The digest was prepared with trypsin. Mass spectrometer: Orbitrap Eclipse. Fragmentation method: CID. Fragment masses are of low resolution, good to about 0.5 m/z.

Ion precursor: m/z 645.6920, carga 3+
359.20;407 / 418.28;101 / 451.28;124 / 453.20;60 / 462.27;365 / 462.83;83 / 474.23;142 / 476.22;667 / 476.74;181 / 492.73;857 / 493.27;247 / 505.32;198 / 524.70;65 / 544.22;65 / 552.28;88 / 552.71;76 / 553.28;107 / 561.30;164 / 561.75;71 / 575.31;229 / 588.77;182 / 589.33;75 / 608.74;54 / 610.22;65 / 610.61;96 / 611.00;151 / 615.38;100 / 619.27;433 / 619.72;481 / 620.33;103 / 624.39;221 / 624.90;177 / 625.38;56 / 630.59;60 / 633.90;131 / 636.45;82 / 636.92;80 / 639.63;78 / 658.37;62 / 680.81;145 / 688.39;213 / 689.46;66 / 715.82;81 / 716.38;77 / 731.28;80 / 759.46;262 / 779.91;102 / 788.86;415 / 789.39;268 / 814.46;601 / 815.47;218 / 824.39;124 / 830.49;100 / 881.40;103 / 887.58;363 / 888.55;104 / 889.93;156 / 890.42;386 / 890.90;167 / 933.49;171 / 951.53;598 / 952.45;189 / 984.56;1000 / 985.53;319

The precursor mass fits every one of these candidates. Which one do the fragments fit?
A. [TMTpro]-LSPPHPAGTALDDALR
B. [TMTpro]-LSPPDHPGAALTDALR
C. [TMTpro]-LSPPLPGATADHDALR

(B)

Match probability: 0.99
Peak annotations: {"359.20": "y3", "418.28": "b1", "474.23": "y4", "476.22": "b6^2+", "492.73": "y10^2+", "505.32": "b2", "524.70": "b7^2+", "553.28": "b8^2+", "561.30": "y11^2+", "575.31": "y5", "588.77": "b9^2+", "615.38": "b10-18^2+", "619.27": "y12^2+", "624.39": "b10^2+", "658.37": "y13-18^2+", "680.81": "b11^2+", "688.39": "y6", "689.46": "y6 M+1", "715.82": "y14^2+", "731.28": "b12^2+", "759.46": "y7", "779.91": "b13-18^2+", "788.86": "b13^2+", "814.46": "b5", "815.47": "b5 M+1", "824.39": "b14^2+", "830.49": "y8", "887.58": "y9", "888.55": "y9 M+1", "933.49": "b6-18", "951.53": "b6", "952.45": "b6 M+1", "984.56": "y10", "985.53": "y10 M+1"}